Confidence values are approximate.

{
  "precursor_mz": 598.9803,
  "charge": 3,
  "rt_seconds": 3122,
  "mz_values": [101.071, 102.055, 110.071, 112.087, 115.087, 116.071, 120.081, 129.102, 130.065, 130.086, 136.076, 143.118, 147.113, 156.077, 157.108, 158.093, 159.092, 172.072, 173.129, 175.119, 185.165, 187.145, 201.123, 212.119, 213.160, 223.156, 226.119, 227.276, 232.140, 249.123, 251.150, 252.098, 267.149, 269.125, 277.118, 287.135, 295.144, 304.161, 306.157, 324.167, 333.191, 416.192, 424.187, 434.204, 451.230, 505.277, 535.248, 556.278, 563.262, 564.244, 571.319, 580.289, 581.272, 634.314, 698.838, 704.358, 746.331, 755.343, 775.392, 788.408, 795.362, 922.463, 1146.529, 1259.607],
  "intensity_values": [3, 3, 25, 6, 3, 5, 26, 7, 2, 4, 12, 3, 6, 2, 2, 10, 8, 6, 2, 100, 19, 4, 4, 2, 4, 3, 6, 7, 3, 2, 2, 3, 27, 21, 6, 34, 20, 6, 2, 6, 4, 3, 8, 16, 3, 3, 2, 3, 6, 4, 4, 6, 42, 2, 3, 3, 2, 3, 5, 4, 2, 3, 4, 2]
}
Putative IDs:
1. LVSVHINDEPWTAWK, probability 0.99
Elemental formula: C84H123N21O23 | Monoisotopic mass: 1793.9101 Da | Mass error: +5.0 ppm | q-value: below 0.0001 | Measured neutral mass: 1793.919 Da
Fragment ions: 147.113: y1; 333.191: y2; 505.277: y4; 788.408: y6; 1146.529: y9; 1259.607: y10; 698.838: y11++; 213.160: b2; 129.102: y1-H2O; 130.086: y1-NH3; 185.165: a2; 102.055: imm E; 110.071: imm H; 159.092: imm W

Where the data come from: The protease used was trypsin. Fragmentation used: HCD.